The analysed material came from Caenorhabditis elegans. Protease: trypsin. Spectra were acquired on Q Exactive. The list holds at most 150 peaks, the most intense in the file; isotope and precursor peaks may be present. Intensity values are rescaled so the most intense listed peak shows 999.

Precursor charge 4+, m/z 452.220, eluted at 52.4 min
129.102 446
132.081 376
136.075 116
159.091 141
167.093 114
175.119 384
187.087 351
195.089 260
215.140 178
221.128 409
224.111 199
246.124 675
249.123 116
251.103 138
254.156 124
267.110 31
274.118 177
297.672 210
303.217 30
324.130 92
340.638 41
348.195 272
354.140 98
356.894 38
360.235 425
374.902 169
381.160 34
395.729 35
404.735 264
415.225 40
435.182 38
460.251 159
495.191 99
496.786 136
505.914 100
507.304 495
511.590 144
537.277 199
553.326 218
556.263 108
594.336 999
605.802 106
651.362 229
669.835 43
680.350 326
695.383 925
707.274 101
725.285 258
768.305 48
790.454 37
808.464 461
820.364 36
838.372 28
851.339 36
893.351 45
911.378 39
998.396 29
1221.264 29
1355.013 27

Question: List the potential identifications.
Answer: SWGHEGNTELTSFGKR, probability 0.99

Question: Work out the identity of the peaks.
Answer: 159.09 is imm W | 167.09 is int. GH-CO | 175.12 is y1 | 195.09 is int. GH | 215.14 is int. LT | 246.12 is a2 | 254.16 is y4^2+ | 267.11 is int. HE | 274.12 is b2 | 297.67 is y5^2+ | 303.22 is y2 | 324.13 is int. GHE | 348.20 is y6^2+ | 360.24 is y3 | 395.73 is y7-H2O^2+ | 404.74 is y7^2+ | 435.18 is b8^2+ | 460.25 is y8-H2O^2+ | 507.30 is y4 | 511.59 is y14^3+ | 594.34 is y5 | 669.84 is y12^2+ | 695.38 is y6 | 768.31 is b7 | 790.45 is y7-H2O | 808.46 is y7 | 851.34 is b8-H2O | 998.40 is b9

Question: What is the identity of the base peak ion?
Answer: m/z 594.336 is y5: the last 5 residues (SFGKR), charge 1+.

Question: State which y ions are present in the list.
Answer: y1, y2, y3, y4, y5, y6, y7, y12 and y14.